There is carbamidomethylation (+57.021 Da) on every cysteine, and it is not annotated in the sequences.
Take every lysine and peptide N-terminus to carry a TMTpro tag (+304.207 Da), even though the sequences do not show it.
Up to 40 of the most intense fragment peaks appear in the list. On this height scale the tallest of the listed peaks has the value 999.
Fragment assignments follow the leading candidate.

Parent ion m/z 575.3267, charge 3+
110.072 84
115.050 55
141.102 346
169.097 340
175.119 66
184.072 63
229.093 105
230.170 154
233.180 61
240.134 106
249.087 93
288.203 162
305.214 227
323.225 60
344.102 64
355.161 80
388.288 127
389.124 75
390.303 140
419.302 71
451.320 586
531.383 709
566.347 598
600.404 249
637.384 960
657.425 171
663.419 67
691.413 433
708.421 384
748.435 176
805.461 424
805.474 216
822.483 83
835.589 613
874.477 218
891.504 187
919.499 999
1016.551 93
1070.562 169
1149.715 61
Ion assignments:
- 115.05: GG internal
- 141.10: PA-CO internal
- 169.10: PA internal
- 229.09: GGN internal
- 240.13: PAA internal
- 305.21: cleaved tag
- 355.16: PAAD internal
- 389.12: CGGN internal
- 390.30: a1
- 451.32: y1
- 531.38: b2
- 566.35: y2
- 637.38: y3
- 663.42: a3
- 691.41: b3
- 708.42: y4
- 748.44: b4
- 805.46: b5
- 805.47: y5
- 891.50: a6
- 919.50: b6
- 1016.55: b7
- 1070.56: b8-NH3
Proposed peptides:
1. LLCGGNPAADK, probability 99%
Chemical formula: C62[13C]14H128N16[15N]4O22S
Calculated mass: 1722.9584 Da
Share of listed intensity explained: 76%
Bonds covered: 9 of 10
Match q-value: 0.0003
Neutral mass: 1722.958 Da
Residues the ladder does not order: L1-L2

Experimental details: Derived from Python bivittatus. Sample details: material: heart ventricle tissue; mixed: pooled feeding timepoints (TMT multiplex). Digestion: trypsin. Measured on Q Exactive HF-X. Peaks come from MaxQuant's processed lists, in which most multiply charged fragments are given as 1+.